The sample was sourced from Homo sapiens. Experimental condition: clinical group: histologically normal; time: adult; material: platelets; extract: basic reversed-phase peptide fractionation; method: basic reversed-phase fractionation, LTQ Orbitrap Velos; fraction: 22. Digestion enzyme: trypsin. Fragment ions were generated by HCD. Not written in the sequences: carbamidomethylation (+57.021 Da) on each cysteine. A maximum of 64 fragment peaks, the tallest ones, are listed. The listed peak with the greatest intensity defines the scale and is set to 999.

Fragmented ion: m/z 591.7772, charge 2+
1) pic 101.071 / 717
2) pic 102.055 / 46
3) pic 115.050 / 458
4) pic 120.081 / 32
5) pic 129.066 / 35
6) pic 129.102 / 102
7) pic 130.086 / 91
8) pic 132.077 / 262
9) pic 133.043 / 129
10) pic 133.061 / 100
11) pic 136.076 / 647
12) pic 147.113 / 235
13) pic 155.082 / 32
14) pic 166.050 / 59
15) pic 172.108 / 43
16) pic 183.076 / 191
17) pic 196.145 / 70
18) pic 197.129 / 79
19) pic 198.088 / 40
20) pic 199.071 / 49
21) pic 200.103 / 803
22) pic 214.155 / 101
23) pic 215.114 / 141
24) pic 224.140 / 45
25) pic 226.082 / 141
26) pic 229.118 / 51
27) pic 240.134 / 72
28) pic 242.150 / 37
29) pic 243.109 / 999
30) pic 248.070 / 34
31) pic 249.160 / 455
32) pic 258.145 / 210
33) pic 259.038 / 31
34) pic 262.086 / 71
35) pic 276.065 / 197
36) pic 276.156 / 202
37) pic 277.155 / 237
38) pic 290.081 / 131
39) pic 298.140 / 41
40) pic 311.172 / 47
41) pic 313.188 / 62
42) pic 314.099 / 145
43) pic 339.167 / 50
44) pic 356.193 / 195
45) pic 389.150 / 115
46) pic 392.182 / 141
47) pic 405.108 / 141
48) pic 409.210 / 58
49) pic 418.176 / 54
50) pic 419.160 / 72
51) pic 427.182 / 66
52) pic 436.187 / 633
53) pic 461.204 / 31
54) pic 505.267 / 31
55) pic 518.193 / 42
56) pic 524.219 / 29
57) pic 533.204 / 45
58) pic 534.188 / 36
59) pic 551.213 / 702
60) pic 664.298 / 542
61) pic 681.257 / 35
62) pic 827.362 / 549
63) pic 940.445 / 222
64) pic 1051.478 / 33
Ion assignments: y1 +K at 147.113, y2 +E at 276.156, y3 +C at 436.187, y4 +D at 551.213, y5 +I at 664.298, y6 +Y at 827.362, y7 +L at 940.445, b1 +[Carbamyl]-A at 115.050, b2 +Q at 243.109, b3 +L at 356.193, y1-H2O at 129.102, y1-NH3 at 130.086, y2-H2O at 258.145, y3-H2O at 418.176, y3-NH3 at 419.160, y4-H2O at 533.204, y4-NH3 at 534.188, y8-NH3 at 1051.478, b2-NH3 at 226.082, b3-NH3 at 339.167, a2 at 215.114, QL-CO internal at 214.155, ID internal at 229.118, QL internal at 242.150, DC-CO internal at 248.070, LY-CO internal at 249.160, CE-CO internal at 262.086, DC internal at 276.065, LY internal at 277.155, CE internal at 290.081, IDC internal at 389.150, YID internal at 392.182, DCE internal at 405.108, LYID internal at 505.267, IDCE internal at 518.193, imm. Q at 101.071, imm. E at 102.055, imm. C(cam) at 133.043, imm. Y at 136.076
First choice: [Carbamyl]-AQLYIDCEK
Est. probability: 99%
Formula: C50H79N13O18S
Monoisotopic mass: 1181.5387 Da
Bonds covered: 8 of 8
Protein match: Thrombospondin-1 (THBS1, P07996)
Residues: 165-173
Measured neutral mass: 1181.540 Da
Order not shown by the fragments: none